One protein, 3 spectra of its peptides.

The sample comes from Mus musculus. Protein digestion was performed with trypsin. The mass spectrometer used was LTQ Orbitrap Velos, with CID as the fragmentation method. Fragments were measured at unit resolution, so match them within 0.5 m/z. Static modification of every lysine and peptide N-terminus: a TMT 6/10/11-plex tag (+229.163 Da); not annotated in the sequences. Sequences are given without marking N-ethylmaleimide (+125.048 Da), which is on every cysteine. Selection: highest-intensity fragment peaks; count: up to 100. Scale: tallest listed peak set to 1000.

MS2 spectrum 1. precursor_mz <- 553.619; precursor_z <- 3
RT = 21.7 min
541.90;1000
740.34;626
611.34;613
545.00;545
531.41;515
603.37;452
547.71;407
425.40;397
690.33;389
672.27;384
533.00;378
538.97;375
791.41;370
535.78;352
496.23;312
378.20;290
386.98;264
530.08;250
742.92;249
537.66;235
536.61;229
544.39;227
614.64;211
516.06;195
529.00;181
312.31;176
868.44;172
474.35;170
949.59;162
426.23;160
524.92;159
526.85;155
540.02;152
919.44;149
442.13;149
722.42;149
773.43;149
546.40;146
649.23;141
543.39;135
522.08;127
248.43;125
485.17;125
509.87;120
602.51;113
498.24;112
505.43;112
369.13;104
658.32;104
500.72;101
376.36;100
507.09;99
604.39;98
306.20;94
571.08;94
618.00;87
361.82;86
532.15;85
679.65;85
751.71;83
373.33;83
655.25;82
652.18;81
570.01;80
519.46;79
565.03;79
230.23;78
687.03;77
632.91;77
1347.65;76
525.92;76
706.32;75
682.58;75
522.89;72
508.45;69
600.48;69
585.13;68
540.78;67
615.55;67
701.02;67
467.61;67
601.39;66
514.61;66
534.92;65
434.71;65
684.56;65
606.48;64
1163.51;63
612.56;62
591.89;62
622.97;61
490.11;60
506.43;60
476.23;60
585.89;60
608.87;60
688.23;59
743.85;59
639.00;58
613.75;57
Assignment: IMESTQEDALHR (very high, 99%)
Fragment ions: 312.31 [y2]; 425.40 [y3]; 496.23 [y4]; 611.34 [y5]; 306.20 [y5^2]; 740.34 [y6]; 868.44 [y7]; 434.71 [y7^2]; 485.17 [y8^2]; 529.00 [y9^2]; 474.35 [b2]; 603.37 [b3]; 690.33 [b4]; 791.41 [b5]; 919.44 [b6]; 524.92 [b7^2]; 1163.51 [b8]; 618.00 [b9^2]; 1347.65 [b10]; 742.92 [b11^2]; 361.82 [y6-H2O^2]; 476.23 [y8-H2O^2]; 672.27 [b4-H2O]; 773.43 [b5-H2O]; 608.87 [b9-H2O^2]; 547.71 [precursor-H2O^3]; 426.23 [y3 13C]; 604.39 [b3 13C]

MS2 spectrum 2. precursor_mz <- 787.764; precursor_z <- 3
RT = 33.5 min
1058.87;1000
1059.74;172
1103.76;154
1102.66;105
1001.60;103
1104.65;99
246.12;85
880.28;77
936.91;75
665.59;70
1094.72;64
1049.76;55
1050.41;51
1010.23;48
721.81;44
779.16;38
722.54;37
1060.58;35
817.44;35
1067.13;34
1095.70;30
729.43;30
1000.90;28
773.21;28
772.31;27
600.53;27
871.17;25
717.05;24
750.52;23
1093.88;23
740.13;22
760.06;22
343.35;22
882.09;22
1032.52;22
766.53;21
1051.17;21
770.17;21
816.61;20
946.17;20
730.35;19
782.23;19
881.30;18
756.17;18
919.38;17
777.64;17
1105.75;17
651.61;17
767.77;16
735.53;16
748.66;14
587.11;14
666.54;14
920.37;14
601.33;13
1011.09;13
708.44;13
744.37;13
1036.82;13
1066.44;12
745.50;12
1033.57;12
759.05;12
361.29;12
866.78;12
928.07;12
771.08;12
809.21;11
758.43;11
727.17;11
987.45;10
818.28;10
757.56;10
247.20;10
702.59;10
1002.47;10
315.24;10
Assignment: LQEENKELTSQLEDAR (very high, 99%)
Fragment ions: 246.12 [y2]; 1032.52 [y9]; 760.06 [y11^2]; 1010.23 [y15^2]; 343.35 [b1]; 600.53 [b3]; 729.43 [b4]; 665.59 [b7^2]; 880.28 [b11^2]; 1058.87 [b14^2]; 601.33 [b3 13C]; 1033.57 [y9 13C]

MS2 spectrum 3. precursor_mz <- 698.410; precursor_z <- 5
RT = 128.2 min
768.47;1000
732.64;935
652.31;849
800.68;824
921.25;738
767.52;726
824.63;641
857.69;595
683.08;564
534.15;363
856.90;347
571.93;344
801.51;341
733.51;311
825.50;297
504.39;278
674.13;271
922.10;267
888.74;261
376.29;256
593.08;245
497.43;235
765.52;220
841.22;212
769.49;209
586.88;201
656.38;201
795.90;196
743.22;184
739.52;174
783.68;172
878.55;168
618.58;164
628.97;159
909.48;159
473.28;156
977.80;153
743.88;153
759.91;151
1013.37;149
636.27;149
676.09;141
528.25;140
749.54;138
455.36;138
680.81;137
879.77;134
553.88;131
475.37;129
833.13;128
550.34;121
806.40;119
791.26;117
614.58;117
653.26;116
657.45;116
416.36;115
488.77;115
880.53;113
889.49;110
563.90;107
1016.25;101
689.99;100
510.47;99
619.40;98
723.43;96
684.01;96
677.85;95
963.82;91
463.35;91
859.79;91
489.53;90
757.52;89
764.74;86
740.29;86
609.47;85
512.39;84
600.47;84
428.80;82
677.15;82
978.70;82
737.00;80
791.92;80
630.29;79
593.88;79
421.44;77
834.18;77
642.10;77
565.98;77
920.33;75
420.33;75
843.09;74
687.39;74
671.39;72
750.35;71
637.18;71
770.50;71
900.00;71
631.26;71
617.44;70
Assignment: IISLLSGKEEAIQLAVEELHQQHSK (very high, 99%)
Fragment ions: 376.29 [y1]; 463.35 [y2]; 600.47 [y3]; 683.08 [y9^2]; 732.64 [y10^2]; 824.63 [y12^2]; 888.74 [y13^2]; 636.27 [b8^2]; 800.68 [b11^2]; 977.80 [b14^2]; 1013.37 [b15^2]; 921.25 [b13^2 or b21^3]

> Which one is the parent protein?
Golgb1 protein (Golgb1, B2RWW2).